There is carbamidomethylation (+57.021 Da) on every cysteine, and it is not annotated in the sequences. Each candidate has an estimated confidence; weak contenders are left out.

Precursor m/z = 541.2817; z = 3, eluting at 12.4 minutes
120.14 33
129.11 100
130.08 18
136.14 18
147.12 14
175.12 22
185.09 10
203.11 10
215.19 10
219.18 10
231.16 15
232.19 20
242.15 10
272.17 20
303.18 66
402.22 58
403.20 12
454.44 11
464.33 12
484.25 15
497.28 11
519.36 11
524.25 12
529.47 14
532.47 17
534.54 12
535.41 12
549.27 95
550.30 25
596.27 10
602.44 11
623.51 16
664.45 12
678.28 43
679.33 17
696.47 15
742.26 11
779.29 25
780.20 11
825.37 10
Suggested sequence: IKGNANSGTTEFVAGR
Certainty: very high
Chemical formula: C68H112N22O24
Calculated monoisotopic mass: 1620.8220 Da
Error: +0.8 ppm
Bonds covered: 10 of 15
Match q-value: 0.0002
Species: Drosophila melanogaster
Order taken from the database: I1-K2, G3-A5, N6-G8
Peak labels: y5 = 549.27 | y3 = 303.18 | y4 = 402.22 | y6 = 678.28 | imm(F) = 120.14 | y5 M+1 = 550.30 | y7 = 779.29 | y1 = 175.12 | y2 = 232.19 | y6 M+1 = 679.33 | b5 = 484.25 | y4 M+1 = 403.20 | b8 = 742.26 | y7 M+1 = 780.20 | b2 = 242.15 | b9-H2O = 825.37 | y12-H2O^2 = 596.27

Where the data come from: Organisms in this study: Drosophila melanogaster and Homo sapiens. Enzyme used for proteolysis: trypsin. The instrument was Orbitrap Fusion. Expect fragment mass errors of up to 0.5 m/z.